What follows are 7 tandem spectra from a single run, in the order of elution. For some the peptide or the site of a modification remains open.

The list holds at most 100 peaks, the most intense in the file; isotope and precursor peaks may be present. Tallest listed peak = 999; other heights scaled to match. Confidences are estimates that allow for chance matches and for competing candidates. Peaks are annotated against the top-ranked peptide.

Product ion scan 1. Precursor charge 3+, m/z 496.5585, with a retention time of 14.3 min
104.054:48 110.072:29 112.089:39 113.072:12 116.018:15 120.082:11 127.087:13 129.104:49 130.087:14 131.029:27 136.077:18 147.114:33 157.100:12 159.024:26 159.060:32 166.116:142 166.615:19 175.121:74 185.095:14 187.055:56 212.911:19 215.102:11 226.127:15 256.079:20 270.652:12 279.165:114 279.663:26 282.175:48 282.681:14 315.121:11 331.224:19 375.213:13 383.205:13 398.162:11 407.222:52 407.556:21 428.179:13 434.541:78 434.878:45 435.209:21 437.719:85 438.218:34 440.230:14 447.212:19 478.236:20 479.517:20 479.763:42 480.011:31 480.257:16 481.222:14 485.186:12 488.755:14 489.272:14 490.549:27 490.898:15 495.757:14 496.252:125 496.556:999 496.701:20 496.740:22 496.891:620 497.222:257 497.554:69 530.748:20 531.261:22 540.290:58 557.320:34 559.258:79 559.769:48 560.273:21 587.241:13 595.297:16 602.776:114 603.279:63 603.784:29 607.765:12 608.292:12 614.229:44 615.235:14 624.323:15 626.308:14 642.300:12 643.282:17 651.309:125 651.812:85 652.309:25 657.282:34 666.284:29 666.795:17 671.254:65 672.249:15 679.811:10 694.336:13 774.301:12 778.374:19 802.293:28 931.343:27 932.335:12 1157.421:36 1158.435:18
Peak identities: -
Top hit: not identified
Neutral mass: 1486.654 Da

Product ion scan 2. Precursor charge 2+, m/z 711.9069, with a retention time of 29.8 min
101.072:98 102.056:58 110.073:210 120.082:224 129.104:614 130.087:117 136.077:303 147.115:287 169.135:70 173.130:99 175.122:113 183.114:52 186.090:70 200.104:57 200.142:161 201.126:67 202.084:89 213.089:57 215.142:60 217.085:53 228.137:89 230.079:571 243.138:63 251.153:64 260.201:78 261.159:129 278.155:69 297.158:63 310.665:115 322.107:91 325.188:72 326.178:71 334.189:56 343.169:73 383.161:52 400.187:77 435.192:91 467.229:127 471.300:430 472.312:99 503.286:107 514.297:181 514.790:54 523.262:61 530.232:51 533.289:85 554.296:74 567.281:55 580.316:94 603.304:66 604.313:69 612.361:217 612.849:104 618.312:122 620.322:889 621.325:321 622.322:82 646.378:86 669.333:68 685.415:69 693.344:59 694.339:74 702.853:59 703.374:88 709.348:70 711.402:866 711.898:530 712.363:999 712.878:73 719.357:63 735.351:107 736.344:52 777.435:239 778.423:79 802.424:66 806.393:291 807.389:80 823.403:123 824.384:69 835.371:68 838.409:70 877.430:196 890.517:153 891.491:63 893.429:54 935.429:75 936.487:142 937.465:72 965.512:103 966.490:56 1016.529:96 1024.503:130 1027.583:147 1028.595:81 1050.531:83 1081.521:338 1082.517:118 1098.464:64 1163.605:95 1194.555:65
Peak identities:
m/z 147.115: y1+ +K
m/z 260.201: y2+ +L
m/z 777.435: y7+
m/z 890.517: y8+ +L
m/z 1027.583: y9+ +H
m/z 514.297: y9++
m/z 612.361: y11++ +PV
m/z 200.104: b3+ +AGA
m/z 297.158: b4+ +P
m/z 533.289: b6+ +VH
m/z 646.378: b7+ +L
m/z 1016.529: b11+
m/z 1163.605: b12+ +F
m/z 129.104: y1-H2O+
m/z 130.087: y1-NH3+
m/z 101.072: a2+
m/z 703.374: p-NH3++
m/z 325.188: internal GAPV
m/z 334.189: internal PVH
m/z 110.073: H immonium
m/z 120.082: F immonium
m/z 1028.595: y9+ isotope
Top hit: AGAPVHLGQGQFLK (99%)
PTMs: none
Protein match: Nestin (NES, P48681)
Position in protein: 1592-1605
Neutral mass: 1421.799 Da
Specificity: one end was not made by the enzyme

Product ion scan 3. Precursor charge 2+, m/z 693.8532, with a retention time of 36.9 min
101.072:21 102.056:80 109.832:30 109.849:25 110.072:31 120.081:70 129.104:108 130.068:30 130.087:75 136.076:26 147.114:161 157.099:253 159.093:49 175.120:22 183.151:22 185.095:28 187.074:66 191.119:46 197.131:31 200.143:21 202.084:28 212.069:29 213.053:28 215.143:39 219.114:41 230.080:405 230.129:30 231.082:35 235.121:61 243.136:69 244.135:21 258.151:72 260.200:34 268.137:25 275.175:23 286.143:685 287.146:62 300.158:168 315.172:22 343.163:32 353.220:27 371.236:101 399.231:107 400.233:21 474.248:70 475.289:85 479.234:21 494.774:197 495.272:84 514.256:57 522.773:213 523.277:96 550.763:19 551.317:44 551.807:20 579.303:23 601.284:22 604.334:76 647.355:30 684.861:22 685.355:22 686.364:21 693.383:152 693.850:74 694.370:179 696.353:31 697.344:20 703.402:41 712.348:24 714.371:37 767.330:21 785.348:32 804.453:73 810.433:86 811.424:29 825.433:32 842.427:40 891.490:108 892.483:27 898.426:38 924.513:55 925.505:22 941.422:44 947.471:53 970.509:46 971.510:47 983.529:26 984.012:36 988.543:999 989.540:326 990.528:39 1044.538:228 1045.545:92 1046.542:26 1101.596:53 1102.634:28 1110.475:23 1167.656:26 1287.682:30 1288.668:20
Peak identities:
m/z 147.114: y1+ +K
m/z 260.200: y2+ +I
m/z 647.355: y5+ +NSW
m/z 810.433: y6+ +Y
m/z 947.471: y7+ +H
m/z 474.248: y7++
m/z 1044.538: y8+ +P
m/z 522.773: y8++
m/z 230.080: b2+ +DN
m/z 343.163: b3+ +L
m/z 941.422: b8+
m/z 129.104: y1-H2O+
m/z 130.087: y1-NH3+
m/z 514.256: y8-NH3++
m/z 212.069: b2-H2O+
m/z 213.053: b2-NH3+
m/z 1110.475: b9-NH3+
m/z 202.084: a2+
m/z 315.172: a3+
m/z 693.850: p++
m/z 785.348: internal PHYNSW
m/z 110.072: H immonium
m/z 136.076: Y immonium
m/z 159.093: W immonium
m/z 231.082: b2+ isotope
m/z 523.277: y8++ isotope
m/z 1045.545: y8+ isotope
m/z 1046.542: y8+ 2nd isotope
Top hit: DNLPHYNSWIK (99%)
PTMs: none
Protein match: Sphingolipid delta(4)-desaturase DES1 (DEGS1, O15121)
Position in protein: 285-295
Neutral mass: 1385.692 Da
Specificity: one end was not made by the enzyme

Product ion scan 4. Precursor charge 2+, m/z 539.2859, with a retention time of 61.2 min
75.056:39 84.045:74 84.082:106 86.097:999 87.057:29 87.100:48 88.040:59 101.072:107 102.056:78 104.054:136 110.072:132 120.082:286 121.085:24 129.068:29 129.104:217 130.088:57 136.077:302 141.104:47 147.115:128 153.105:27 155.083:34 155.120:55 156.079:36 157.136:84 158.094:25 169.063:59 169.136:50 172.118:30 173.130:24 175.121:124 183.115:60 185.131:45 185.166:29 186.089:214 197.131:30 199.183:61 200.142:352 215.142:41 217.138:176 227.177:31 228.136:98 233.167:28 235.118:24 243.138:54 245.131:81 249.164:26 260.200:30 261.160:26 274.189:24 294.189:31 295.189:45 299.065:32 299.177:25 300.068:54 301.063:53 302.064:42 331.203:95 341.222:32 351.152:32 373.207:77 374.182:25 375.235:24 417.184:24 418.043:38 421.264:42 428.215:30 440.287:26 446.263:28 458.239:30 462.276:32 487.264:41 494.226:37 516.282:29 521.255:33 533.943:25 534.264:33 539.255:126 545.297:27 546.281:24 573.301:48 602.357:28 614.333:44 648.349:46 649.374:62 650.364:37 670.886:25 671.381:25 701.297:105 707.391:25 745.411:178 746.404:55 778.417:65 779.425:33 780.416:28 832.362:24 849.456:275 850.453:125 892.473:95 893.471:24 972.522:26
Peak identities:
m/z 175.121: y1+ +R
m/z 375.235: y3+ +SL
m/z 462.276: y4+ +S
m/z 648.349: y5+ +W
m/z 745.411: y6+ +P
m/z 373.207: y6++
m/z 892.473: y7+ +F
m/z 186.089: b2+ +GQ
m/z 169.063: b2-NH3+
m/z 158.094: a2+
m/z 84.045: Q-NH3 immonium
m/z 86.097: L/I immonium
m/z 101.072: Q immonium
m/z 120.082: F immonium
m/z 87.100: L/I immonium isotope
m/z 121.085: F immonium isotope
m/z 893.471: y7+ isotope
Top hit: GQFPWSSLR (85%)
PTMs: none
Protein match: Sorting and assembly machinery component 50 homolog (SAMM50, Q9Y512)
Position in protein: 197-205
Neutral mass: 1076.557 Da
Specificity: one end was not made by the enzyme

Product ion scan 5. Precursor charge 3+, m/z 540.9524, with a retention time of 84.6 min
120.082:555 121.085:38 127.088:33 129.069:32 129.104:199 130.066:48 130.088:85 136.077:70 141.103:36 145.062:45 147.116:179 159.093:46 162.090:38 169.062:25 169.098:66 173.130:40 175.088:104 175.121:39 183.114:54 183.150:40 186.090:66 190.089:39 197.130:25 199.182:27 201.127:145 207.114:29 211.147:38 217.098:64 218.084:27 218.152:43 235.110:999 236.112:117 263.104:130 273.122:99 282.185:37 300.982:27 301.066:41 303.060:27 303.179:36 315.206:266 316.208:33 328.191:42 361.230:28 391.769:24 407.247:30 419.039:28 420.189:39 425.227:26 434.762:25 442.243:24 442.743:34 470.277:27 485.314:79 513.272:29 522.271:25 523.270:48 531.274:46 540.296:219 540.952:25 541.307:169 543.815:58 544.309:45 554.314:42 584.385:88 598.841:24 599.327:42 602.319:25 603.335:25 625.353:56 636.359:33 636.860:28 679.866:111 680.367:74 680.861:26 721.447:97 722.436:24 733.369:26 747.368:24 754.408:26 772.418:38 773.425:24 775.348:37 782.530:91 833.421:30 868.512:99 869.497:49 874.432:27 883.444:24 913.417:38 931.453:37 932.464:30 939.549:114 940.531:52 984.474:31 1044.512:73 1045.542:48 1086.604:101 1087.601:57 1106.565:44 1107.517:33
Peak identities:
m/z 147.116: y1+ +K
m/z 218.152: y2+ +A
m/z 315.206: y3+ +P
m/z 485.314: y5+ +GL
m/z 584.385: y6+ +V
m/z 721.447: y7+ +H
m/z 361.230: y7++
m/z 868.512: y8+ +F
m/z 434.762: y8++
m/z 939.549: y9+ +A
m/z 470.277: y9++
m/z 1086.604: y10+ +F
m/z 543.815: y10++
m/z 636.359: y12++ +GQ
m/z 679.866: y13++ +S
m/z 263.104: b2+ +DF
m/z 129.104: y1-H2O+
m/z 130.088: y1-NH3+
m/z 201.127: y2-NH3+
m/z 599.327: y11-NH3++
m/z 235.110: a2+
m/z 540.952: p+++
m/z 141.103: internal PA-CO
m/z 145.062: internal SG
m/z 169.098: internal PA
m/z 183.150: internal LP-CO
m/z 186.090: internal GQ
m/z 211.147: internal LP
m/z 273.122: internal SGQ
m/z 282.185: internal LPA
m/z 407.247: internal HVGL
m/z 420.189: internal FSGQ
m/z 120.082: F immonium
m/z 121.085: F immonium isotope
m/z 236.112: a2+ isotope
m/z 316.208: y3+ isotope
m/z 636.860: y12++ isotope
m/z 680.367: y13++ isotope
m/z 1087.601: y10+ isotope
Top hit: DFSGQFAFHVGLPAK (99%)
PTMs: none
Neutral mass: 1619.835 Da
Specificity: one end was not made by the enzyme

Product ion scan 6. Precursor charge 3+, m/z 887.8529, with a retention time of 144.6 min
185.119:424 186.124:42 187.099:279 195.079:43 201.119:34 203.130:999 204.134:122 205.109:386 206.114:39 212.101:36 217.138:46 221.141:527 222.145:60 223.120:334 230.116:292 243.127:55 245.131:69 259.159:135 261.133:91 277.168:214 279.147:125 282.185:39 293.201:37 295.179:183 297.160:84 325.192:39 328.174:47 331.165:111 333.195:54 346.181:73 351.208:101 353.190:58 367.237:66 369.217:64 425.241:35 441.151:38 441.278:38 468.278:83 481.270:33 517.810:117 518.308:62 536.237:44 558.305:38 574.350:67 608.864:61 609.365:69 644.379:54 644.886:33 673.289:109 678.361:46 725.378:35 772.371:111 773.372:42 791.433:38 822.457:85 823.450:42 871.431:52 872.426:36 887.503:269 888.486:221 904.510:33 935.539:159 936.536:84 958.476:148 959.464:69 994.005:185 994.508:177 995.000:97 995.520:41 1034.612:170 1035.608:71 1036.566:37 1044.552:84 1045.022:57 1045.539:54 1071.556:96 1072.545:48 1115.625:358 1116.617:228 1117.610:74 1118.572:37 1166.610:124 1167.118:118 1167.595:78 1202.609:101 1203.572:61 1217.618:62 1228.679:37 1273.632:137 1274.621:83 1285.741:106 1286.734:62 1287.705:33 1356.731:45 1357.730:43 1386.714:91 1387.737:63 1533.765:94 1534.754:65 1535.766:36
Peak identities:
m/z 678.361: y6+
m/z 791.433: y7+ +I
m/z 904.510: y8+ +L
m/z 1115.625: y10+ +PN
m/z 558.305: y10++
m/z 1228.679: y11+ +I
m/z 1285.741: y12+ +G
m/z 1356.731: y13+ +A
m/z 822.457: b7+
m/z 935.539: b8+ +I
m/z 468.278: b8++
m/z 1034.612: b9+ +V
m/z 517.810: b9++
m/z 574.350: b10++ +I
m/z 331.165: y6-NH3++
m/z 608.864: b11-H2O++
m/z 609.365: b11-NH3++
m/z 644.379: b12-H2O++
m/z 518.308: b9++ isotope
m/z 644.886: b12-H2O++ isotope
m/z 936.536: b8+ isotope
m/z 1035.608: b9+ isotope
m/z 1286.734: y12+ isotope
m/z 1357.730: y13+ isotope
Top hit: K(+43.01)HTILADIVISAAGIPNLITADMIK (90%)
PTMs: carbamylation on K1
Protein match: Bifunctional methylenetetrahydrofolate dehydrogenase/cyclohydrolase, mitochondrial (MTHFD2, P13995)
Position in protein: 242-266
Neutral mass: 2660.537 Da

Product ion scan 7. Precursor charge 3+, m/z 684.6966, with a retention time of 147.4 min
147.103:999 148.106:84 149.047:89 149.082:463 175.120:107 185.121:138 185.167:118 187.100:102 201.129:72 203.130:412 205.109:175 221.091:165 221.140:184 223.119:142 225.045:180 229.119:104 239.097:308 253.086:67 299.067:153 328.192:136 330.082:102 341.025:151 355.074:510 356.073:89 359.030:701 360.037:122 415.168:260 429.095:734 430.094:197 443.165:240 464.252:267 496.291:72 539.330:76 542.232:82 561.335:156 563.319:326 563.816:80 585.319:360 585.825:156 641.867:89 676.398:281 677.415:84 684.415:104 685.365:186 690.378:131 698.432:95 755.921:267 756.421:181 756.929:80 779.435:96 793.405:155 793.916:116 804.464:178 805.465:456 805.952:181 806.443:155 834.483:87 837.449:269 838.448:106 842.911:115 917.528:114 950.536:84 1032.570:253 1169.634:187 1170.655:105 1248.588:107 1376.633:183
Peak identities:
m/z 175.120: y1+ +R
m/z 464.252: y4+ +STT
m/z 563.319: y5+ +V
m/z 676.398: y6+ +I
m/z 804.464: y7+ +Q
m/z 917.528: y8+ +I
m/z 1032.570: y9+ +D
m/z 1169.634: y10+ +H
m/z 585.319: y10++
m/z 641.867: y11++ +I
m/z 755.921: y13++ +DL
m/z 805.465: y14++ +V
m/z 330.082: b3+ +C(+39.99)DA
m/z 443.165: b4+ +I
m/z 542.232: b5+ +V
m/z 1248.588: b11+
m/z 1376.633: b12+ +Q
m/z 415.168: a4+
m/z 585.825: y10++ isotope
m/z 756.421: y13++ isotope
m/z 756.929: y13++ 2nd isotope
Top hit: C(+39.99)DAIVDLIHDIQIVSTTR (70%)
Neutral mass: 2051.068 Da

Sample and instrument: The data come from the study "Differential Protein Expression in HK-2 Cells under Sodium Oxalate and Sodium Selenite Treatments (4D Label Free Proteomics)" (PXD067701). Organism: Homo sapiens. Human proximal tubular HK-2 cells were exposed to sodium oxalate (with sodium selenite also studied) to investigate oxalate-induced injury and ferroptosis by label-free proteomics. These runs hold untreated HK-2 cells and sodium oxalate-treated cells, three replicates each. The peptides come from proteins digested with trypsin. Instrument = Q Exactive; fragmentation = HCD.